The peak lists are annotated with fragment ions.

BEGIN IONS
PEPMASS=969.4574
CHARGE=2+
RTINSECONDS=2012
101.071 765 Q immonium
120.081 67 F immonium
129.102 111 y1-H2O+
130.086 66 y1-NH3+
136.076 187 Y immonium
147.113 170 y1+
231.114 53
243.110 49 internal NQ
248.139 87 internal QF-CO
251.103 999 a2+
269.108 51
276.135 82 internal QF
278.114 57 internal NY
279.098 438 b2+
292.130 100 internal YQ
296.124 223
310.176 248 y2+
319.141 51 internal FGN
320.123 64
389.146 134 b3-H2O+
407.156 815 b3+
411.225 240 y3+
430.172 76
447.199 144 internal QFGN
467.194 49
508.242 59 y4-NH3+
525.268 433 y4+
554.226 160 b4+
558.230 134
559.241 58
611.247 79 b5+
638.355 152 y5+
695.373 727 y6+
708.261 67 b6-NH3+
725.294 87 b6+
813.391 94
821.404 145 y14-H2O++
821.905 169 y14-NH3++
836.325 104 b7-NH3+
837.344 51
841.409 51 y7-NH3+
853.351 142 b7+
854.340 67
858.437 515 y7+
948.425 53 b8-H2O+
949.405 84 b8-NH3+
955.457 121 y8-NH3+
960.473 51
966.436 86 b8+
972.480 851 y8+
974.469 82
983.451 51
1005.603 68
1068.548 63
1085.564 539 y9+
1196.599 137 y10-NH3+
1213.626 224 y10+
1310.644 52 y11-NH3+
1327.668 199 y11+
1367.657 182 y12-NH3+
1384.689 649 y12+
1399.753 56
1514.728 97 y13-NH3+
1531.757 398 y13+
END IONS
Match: DYQFGNQLNYGLNTYK
P(correct): 99%
Monoisotopic mass: 1936.8955 Da; Error: +2.4 ppm; Matched intensity: 90%; Backbone bonds with an ion: 14 of 15; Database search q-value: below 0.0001

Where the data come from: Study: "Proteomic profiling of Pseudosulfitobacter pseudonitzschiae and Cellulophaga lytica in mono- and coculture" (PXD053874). The study's record names Cellulophaga lytica and Pseudosulfitobacter pseudonitzschiae. Sample conditions: material: cells from agar colonies; medium: RMAR agar (1.2% agar). Enzyme: trypsin. Mass spectrometer: Orbitrap Exploris 480. Fragmentation method: HCD.